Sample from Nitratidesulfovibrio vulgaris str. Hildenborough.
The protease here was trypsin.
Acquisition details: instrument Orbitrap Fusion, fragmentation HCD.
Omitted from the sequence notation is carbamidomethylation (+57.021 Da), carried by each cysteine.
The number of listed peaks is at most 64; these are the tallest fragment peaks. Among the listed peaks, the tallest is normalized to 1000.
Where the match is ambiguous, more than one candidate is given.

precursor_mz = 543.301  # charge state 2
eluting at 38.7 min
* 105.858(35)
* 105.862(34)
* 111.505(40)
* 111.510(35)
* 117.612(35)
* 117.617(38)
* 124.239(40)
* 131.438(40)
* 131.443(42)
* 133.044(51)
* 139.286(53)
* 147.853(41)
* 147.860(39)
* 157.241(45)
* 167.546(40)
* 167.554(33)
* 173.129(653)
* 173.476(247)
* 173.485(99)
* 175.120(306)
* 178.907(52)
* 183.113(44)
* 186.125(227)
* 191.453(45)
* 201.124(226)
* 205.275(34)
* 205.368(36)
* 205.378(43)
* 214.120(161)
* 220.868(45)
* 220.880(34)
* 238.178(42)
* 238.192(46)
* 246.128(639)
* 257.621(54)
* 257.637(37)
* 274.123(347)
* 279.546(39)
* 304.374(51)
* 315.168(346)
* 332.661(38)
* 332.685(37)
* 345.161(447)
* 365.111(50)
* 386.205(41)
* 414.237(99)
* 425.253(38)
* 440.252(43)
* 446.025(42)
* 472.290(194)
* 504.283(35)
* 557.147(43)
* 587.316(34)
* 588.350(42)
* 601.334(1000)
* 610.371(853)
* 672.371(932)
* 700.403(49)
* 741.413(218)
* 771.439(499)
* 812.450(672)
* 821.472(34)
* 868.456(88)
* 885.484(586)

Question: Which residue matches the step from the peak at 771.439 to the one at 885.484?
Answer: A difference of 114.045 is observed; it matches asparagine (N), residue mass 114.043.

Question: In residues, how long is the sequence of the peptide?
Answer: 10 residues.

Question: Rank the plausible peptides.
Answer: SLNVAPTLDR
Probability: 0.99

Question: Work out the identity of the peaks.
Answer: 173.13 (a2) | 175.12 (y1) | 183.11 (b2-H2O) | 186.13 (internal-NV-CO) | 201.12 (b2) | 214.12 (internal-NV) | 315.17 (b3) | 386.21 (y3-NH3) | 414.24 (b4) | 504.28 (y4) | 601.33 (y5) | 672.37 (y6) | 771.44 (y7) | 868.46 (y8-NH3) | 885.48 (y8)

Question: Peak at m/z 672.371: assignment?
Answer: m/z: 672.371 | Ion: y6 | Description: the last 6 residues (APTLDR), charge 1+

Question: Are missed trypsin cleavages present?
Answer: Zero.

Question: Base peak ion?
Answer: The identity of the m/z 601.334 peak is y5: the last 5 residues (PTLDR), charge 1+.